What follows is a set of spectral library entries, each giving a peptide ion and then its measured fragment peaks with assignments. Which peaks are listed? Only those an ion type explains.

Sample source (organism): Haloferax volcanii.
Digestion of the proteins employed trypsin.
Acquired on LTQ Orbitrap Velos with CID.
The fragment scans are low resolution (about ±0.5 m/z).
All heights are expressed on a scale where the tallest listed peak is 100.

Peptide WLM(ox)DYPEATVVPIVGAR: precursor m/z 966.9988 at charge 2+
1487.1   4% = y14,
1322.9   9% = b11 iso1,
1321.8   10% = b11,
1222.8   6% = b10,
1209.9   53% = y12 iso1,
1208.9   100% = y12,
1204.6   5% = b10-H2O,
1190.9   4% = y12-H2O,
1022.5   7% = b8,
982.8   8% = y10,
912.8   5% = y9 iso1,
911.7   16% = y9,
810.6   10% = y8,
726.5   5% = b5 iso1,
725.4   20% = b5,
712.7   7% = y7 iso1,
711.6   24% = y7,
707.3   5% = b5-H2O,
697.4   10% = a5,
613.5   13% = y6 iso1,
612.5   56% = y6,
447.3   4% = b3
Chance of being right: 98%